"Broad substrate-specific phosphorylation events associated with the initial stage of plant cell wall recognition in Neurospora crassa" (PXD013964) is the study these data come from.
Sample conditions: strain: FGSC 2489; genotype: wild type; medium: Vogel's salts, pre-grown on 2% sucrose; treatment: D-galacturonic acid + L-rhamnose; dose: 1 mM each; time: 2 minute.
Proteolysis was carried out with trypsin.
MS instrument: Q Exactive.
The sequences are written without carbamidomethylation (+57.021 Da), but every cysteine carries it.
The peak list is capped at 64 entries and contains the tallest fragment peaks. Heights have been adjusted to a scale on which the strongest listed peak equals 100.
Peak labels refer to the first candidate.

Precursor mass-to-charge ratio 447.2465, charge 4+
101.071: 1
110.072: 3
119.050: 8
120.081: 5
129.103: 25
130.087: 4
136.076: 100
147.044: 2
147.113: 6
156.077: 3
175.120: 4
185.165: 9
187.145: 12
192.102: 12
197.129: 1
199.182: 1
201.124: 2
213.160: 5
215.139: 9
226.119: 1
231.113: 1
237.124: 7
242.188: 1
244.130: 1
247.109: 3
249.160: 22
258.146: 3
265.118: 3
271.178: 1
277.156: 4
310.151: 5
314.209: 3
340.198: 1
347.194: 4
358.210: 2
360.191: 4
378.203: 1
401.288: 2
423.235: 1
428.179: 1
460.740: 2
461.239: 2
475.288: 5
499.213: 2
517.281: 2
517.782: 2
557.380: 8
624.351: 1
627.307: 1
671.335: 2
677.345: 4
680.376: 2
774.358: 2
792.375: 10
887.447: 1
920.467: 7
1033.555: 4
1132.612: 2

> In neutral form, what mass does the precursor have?
From (m/z − 1.00728) × 4 we get 1784.957 Da.

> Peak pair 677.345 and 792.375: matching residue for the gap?
Observed difference: 115.030. Matching residue: aspartate (D). Residue mass: 115.027.

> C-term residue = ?
K (lysine).

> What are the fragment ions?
{"147.113": "y1 +K", "347.194": "y3 +AE", "475.288": "y4 +K", "677.345": "y6 +SD", "792.375": "y7 +D", "920.467": "y8 +K", "460.740": "y8(2+)", "1033.555": "y9 +L", "517.281": "y9(2+)", "1132.612": "y10 +V", "277.156": "b2 +YL", "129.103": "y1-H2O", "130.087": "y1-NH3", "258.146": "y2-H2O", "774.358": "y7-H2O", "249.160": "a2", "185.165": "internal LV-CO", "187.145": "internal TL-CO", "197.129": "internal TL-H2O", "213.160": "internal LV", "215.139": "internal TL", "237.124": "internal YT-CO", "242.188": "internal LK", "244.130": "internal KD", "247.109": "internal YT-H2O", "265.118": "internal YT", "314.209": "internal TLV", "360.191": "internal LYT-H2O", "378.203": "internal LYT", "136.076": "immonium Y", "461.239": "y8(2+) iso1", "517.782": "y9(2+) iso1"}

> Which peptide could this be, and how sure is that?
1) YLYTLVLKDSDKAEK - 0.98

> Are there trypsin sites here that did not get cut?
Yes, 2: after K8 and K12.